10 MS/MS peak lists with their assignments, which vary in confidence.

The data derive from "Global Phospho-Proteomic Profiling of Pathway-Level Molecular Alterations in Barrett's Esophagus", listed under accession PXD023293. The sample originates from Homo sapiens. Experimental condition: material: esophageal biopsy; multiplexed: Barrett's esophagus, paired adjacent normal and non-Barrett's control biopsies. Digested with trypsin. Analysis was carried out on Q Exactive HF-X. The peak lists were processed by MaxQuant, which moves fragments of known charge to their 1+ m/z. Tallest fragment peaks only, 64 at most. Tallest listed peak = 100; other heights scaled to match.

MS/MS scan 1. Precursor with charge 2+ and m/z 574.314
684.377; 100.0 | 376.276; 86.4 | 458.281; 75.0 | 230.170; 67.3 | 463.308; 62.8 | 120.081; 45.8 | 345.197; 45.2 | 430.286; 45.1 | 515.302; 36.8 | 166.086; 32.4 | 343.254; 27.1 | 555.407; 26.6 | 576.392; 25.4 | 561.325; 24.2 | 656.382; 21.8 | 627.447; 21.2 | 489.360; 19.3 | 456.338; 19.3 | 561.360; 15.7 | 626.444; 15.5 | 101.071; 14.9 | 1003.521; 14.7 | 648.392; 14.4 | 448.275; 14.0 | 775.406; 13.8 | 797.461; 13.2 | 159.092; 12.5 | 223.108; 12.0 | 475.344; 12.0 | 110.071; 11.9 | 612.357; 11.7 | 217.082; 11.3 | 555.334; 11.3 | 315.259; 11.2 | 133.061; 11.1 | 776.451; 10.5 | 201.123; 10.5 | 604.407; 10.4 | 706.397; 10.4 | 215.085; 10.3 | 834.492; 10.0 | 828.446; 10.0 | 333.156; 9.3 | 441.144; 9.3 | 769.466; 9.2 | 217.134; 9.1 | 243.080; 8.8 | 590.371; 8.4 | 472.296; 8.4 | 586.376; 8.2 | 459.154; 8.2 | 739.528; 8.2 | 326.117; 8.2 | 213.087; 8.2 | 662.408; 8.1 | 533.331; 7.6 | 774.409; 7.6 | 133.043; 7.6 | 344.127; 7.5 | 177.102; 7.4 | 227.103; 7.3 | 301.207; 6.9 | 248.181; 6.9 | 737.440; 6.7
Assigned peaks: {"Q immonium": 101.071, "F immonium": 120.081, "y1": 166.086, "y2": 223.108, "intact tag": 230.170, "y3-H2O": 333.156, "b1": 345.197, "a2": 430.286, "b2": 458.281, "b3": 555.334, "a4": 656.382, "b4": 684.377, "a5": 769.466, "b5": 797.461}
Best candidate: [TMT6plex]-DIPELQGF
Posterior probability: 90%

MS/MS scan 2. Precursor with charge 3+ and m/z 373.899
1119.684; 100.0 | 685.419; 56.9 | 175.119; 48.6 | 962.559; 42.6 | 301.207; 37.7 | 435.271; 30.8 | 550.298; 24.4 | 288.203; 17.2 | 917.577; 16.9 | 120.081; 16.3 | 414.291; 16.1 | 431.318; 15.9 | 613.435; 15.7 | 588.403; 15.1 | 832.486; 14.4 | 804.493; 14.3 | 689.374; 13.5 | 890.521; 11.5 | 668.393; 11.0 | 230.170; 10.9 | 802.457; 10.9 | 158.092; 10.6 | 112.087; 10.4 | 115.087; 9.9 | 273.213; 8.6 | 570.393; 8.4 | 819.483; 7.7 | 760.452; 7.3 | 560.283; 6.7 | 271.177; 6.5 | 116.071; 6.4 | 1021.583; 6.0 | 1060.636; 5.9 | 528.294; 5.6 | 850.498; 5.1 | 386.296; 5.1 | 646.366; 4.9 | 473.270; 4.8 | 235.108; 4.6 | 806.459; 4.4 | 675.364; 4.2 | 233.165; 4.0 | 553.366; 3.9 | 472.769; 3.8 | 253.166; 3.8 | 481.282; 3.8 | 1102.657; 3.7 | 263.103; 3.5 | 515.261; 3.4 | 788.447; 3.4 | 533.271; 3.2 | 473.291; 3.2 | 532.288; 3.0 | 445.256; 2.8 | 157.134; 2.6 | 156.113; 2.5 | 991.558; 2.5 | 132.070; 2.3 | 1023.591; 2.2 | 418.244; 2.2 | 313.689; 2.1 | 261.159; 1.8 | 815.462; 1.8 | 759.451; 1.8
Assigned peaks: {"R-NH3 immonium": 112.087, "F immonium": 120.081, "y1-NH3": 158.092, "y1": 175.119, "intact tag": 230.170, "internal FL-CO": 233.165, "internal DF-CO": 235.108, "internal FL": 261.159, "internal DF": 263.103, "y2-NH3": 271.177, "a1": 273.213, "y2": 288.203, "b1": 301.207, "a2": 386.296, "b2": 414.291, "y3-NH3": 418.244, "y3": 435.271, "b6 2+": 473.291, "y4-H2O": 532.288, "y4-NH3": 533.271, "y4": 550.298, "b3-NH3": 553.366, "b3": 570.393, "b4-NH3": 668.393, "b4": 685.419, "y5-NH3": 689.374, "y6-NH3": 802.457, "a5": 804.493, "b5-NH3": 815.462, "y6": 819.483, "b5": 832.486, "prec": 1119.684}
Best candidate: [TMT6plex]-ALRDFLR
Posterior probability: 90%

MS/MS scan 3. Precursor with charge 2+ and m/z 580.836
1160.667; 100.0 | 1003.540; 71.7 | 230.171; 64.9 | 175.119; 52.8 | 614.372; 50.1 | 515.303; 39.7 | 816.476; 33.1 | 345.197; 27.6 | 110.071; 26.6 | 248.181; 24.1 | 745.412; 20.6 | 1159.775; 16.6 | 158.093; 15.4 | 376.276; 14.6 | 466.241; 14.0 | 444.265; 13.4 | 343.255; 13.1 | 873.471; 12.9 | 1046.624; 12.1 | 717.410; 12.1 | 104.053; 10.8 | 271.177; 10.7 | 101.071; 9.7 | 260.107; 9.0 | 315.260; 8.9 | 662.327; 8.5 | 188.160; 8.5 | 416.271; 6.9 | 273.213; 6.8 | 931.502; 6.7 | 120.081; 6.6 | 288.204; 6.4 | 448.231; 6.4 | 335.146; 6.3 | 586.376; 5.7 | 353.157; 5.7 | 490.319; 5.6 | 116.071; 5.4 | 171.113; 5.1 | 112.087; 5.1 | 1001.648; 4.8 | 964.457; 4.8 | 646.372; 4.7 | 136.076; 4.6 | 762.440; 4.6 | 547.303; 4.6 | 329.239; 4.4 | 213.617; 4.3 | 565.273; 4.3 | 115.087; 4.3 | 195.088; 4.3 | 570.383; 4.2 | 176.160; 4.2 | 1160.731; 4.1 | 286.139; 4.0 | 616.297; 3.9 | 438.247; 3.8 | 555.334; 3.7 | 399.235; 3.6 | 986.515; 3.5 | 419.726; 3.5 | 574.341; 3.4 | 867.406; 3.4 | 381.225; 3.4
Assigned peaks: {"Q immonium": 101.071, "M immonium": 104.053, "R-NH3 immonium": 112.087, "y1-NH3": 158.093, "y1": 175.119, "intact tag": 230.171, "y2-NH3": 271.177, "y2": 288.204, "b1": 345.197, "y3-NH3": 399.235, "a2": 416.271, "b2": 444.265, "b3": 515.303, "y4": 547.303, "a4": 586.376, "b4": 614.372, "y5": 646.372, "y6": 717.410, "b5": 745.412, "y7": 816.476, "b6": 873.471, "prec": 1160.667}
Best candidate: [TMT6plex]-DVAVMQLR
Posterior probability: 95%

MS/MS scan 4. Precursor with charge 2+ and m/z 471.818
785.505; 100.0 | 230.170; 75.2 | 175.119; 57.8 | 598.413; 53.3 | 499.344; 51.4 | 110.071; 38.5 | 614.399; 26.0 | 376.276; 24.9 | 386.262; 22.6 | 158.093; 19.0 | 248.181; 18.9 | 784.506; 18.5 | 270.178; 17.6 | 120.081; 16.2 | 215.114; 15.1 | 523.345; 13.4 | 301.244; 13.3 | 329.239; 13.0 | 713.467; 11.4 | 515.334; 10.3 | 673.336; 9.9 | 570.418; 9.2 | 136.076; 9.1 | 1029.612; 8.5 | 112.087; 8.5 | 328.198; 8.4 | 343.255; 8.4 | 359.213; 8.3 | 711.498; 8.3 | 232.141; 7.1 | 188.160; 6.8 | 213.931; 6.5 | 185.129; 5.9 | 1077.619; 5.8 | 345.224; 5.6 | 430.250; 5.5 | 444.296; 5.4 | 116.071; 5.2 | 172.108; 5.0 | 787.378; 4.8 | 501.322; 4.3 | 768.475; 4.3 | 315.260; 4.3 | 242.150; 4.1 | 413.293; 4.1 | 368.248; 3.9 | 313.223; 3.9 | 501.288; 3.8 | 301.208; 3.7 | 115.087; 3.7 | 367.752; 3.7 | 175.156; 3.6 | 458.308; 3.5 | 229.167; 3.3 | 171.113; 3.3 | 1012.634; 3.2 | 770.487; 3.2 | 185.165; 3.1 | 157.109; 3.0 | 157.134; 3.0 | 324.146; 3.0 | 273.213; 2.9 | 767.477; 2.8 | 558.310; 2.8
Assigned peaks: {"R-NH3 immonium": 112.087, "y1-H2O": 157.109, "y1-NH3": 158.093, "y1": 175.119, "y2-NH3": 215.114, "intact tag": 230.170, "y2": 232.141, "a1": 301.244, "y3-NH3": 328.198, "b1": 329.239, "y3": 345.224, "b2-H2O": 368.248, "b2": 386.262, "y4": 444.296, "b3": 499.344, "a4": 570.418, "b4": 598.413, "y6": 614.399, "b5": 711.498}
Best candidate: [TMT6plex]-VGIVIGR
Posterior probability: 75%
Close rivals: [TMT6plex]-VGLVIGR, 10%; something unlisted, 15%
The sequence fits with Ile and with Leu.

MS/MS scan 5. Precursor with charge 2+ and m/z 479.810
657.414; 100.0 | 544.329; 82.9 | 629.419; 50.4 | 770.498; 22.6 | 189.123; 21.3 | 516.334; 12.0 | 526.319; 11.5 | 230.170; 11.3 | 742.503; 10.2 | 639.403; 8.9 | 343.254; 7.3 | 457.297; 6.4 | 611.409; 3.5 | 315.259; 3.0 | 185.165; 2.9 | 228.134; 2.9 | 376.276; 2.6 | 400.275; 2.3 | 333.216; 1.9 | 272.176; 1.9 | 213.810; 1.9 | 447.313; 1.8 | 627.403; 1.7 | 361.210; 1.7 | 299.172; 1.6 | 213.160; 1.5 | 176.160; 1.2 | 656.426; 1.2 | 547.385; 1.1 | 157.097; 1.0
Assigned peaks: none made
Best candidate: no peptide assigned

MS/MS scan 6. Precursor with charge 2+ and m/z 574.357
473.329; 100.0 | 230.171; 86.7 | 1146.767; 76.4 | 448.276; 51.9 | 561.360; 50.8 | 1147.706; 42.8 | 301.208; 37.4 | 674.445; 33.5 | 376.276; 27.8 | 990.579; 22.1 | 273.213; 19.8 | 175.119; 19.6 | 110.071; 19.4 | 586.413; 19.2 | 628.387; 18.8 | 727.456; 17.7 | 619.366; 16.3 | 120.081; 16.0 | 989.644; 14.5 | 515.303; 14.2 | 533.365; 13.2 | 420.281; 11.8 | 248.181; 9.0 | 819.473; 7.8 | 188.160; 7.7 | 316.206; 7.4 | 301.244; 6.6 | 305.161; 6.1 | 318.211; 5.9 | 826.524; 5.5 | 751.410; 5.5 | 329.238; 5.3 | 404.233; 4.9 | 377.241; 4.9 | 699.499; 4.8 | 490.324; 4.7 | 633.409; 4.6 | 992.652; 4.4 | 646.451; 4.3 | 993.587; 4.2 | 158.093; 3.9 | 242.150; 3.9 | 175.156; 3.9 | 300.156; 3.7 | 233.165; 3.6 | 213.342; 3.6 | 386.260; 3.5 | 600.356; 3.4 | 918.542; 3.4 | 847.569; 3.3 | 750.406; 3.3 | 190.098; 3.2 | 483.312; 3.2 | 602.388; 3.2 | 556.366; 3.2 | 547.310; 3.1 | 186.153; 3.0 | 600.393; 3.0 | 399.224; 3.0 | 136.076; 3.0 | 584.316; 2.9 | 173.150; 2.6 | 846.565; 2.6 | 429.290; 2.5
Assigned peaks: {"F immonium": 120.081, "y1-NH3": 158.093, "y1": 175.119, "intact tag": 230.171, "a1": 301.244, "y2-NH3": 305.161, "b1": 329.238, "b2": 386.260, "y3-NH3": 404.233, "b3": 515.303, "a4": 600.393, "b4": 628.387, "y5": 633.409, "b5": 727.456, "y7": 819.473, "b6": 826.524, "prec": 1147.706}
Best candidate: [TMT6plex]-VGEIVVFR
Posterior probability: 90%

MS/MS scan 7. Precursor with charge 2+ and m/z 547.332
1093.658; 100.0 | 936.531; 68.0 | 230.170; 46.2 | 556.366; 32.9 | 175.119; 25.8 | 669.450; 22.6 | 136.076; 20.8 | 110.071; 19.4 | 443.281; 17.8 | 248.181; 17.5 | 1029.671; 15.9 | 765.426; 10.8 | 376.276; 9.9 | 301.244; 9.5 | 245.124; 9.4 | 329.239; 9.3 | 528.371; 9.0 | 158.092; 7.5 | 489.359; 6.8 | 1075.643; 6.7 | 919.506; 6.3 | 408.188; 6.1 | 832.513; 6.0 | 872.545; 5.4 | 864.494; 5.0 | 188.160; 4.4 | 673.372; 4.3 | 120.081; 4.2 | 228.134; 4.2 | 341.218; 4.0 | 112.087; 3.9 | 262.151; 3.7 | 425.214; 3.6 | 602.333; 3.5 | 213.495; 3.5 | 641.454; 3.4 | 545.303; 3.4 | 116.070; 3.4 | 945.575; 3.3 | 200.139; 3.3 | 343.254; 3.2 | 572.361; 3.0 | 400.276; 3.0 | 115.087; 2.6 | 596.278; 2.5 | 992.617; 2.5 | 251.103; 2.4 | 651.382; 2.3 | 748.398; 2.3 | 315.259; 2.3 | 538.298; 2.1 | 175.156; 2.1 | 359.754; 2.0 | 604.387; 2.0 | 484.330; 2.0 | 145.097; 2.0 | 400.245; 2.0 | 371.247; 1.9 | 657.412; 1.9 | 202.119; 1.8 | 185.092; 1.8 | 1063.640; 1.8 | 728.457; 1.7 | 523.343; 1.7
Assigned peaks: {"R-NH3 immonium": 112.087, "Y immonium": 136.076, "y1-NH3": 158.092, "y1": 175.119, "intact tag": 230.170, "y2-NH3": 245.124, "y2": 262.151, "a1": 301.244, "b1": 329.239, "internal NLL": 341.218, "y3-NH3": 408.188, "y3": 425.214, "b2": 443.281, "a3": 528.371, "y4": 538.298, "b3": 556.366, "a4": 641.454, "y5": 651.382, "b4": 669.450, "y6-NH3": 748.398, "y6": 765.426, "b5": 832.513, "prec": 1093.658}
Best candidate: [TMT6plex]-VNLLYSR
Posterior probability: 90%

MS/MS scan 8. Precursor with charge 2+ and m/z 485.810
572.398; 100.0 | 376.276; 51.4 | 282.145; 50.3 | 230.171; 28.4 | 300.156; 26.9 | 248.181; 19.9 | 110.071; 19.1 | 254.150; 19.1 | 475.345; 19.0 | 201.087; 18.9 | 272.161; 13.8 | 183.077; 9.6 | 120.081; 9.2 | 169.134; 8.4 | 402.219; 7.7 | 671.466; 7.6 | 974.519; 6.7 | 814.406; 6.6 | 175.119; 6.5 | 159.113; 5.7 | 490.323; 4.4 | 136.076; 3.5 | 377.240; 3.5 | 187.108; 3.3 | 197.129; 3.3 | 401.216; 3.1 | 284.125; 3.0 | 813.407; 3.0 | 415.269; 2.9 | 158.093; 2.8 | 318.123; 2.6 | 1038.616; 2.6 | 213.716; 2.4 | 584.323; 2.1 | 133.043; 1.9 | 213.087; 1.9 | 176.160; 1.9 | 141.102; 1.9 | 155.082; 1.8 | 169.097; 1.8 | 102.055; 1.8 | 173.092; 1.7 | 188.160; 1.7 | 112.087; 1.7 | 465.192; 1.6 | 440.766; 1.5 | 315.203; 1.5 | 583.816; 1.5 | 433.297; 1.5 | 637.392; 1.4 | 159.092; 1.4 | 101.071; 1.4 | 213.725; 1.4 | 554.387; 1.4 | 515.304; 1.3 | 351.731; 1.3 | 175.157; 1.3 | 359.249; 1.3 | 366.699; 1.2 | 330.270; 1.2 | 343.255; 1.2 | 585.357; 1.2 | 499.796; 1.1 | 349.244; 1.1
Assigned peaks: {"internal SV-CO": 159.113, "internal SV-H2O": 169.097, "internal VP-CO": 169.134, "a2": 173.092, "b2-H2O": 183.077, "internal SV": 187.108, "internal VP": 197.129, "b2": 201.087, "intact tag": 230.171, "a3": 272.161, "b3-H2O": 282.145, "b3": 300.156, "y1-NH3": 359.249, "y1": 376.276, "y2": 475.345, "y3-H2O": 554.387, "y3": 572.398, "y4": 671.466}
Best candidate: [Acetyl]-ASVVPVK[TMT6plex]
Posterior probability: 75%
Close rivals: something unlisted, 25%

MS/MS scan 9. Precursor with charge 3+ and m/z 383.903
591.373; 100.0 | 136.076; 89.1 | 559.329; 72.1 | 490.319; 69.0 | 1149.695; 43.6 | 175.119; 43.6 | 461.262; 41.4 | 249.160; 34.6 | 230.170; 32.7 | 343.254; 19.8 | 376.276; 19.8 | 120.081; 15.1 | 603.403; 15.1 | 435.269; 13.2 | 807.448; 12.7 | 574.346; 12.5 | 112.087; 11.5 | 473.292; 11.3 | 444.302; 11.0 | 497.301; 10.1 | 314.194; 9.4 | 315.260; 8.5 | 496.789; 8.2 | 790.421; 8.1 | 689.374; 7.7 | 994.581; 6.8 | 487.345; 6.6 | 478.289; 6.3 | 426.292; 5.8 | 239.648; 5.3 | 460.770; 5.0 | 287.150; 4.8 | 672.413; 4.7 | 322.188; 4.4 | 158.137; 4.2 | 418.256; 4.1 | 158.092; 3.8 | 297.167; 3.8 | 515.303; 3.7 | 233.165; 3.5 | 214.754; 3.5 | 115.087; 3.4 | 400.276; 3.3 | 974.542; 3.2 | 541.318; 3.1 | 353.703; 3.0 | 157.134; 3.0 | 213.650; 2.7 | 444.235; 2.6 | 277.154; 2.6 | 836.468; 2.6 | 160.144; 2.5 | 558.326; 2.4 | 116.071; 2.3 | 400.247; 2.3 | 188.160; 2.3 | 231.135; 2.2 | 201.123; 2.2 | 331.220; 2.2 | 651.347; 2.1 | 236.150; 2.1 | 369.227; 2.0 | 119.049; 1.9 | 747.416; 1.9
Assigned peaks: {"R-NH3 immonium": 112.087, "F immonium": 120.081, "y1-NH3": 158.092, "y1": 175.119, "intact tag": 230.170, "y3-NH3 2+": 231.135, "y3 2+": 239.648, "y2-NH3": 314.194, "a1": 315.260, "y2": 331.220, "b1": 343.254, "y5 2+": 353.703, "b2-H2O": 426.292, "b2": 444.302, "y3-NH3": 461.262, "y3": 478.289, "b3-H2O": 541.318, "b3": 559.329, "y4-NH3": 574.346, "y4": 591.373, "b4": 672.413, "y5-NH3": 689.374, "y6-NH3": 790.421, "y6": 807.448, "prec": 1149.695}
Best candidate: [TMT6plex]-LTDIFRR
Posterior probability: 95%

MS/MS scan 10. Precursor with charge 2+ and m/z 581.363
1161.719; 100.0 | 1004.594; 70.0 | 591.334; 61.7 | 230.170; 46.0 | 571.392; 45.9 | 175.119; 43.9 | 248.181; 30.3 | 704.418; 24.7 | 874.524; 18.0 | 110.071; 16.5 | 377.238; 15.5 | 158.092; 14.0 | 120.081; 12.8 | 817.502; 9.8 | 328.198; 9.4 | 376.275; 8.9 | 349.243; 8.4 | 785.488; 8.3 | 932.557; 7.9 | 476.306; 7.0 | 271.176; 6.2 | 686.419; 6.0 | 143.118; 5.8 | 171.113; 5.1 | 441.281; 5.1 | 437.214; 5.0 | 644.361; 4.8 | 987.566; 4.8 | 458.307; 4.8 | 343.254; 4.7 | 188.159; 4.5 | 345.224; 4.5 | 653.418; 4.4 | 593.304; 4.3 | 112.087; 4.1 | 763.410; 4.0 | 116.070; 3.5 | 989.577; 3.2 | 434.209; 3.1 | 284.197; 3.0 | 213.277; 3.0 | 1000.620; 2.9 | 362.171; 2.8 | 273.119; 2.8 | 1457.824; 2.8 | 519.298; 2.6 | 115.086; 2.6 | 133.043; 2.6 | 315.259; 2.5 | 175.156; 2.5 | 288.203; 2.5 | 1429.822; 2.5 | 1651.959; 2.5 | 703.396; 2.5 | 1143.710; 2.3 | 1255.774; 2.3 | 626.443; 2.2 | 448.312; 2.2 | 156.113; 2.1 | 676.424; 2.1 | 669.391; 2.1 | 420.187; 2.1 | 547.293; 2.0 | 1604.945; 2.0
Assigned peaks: {"R-NH3 immonium": 112.087, "F immonium": 120.081, "internal LG-CO": 143.118, "y1-NH3": 158.092, "internal LG": 171.113, "y1": 175.119, "intact tag": 230.170, "y2-NH3": 271.176, "internal ILG": 284.197, "y2": 288.203, "y3-NH3": 328.198, "y3": 345.224, "a1": 349.243, "b1": 377.238, "y4-NH3": 441.281, "a2": 448.312, "y4": 458.307, "b2": 476.306, "y5": 571.392, "b3": 591.334, "y6-NH3": 669.391, "a4": 676.424, "y6": 686.419, "b4": 704.418, "y7": 785.488, "b5": 817.502, "b6": 874.524, "prec": 1161.719}
Best candidate: [TMT6plex]-FVDILGLR
Posterior probability: 95%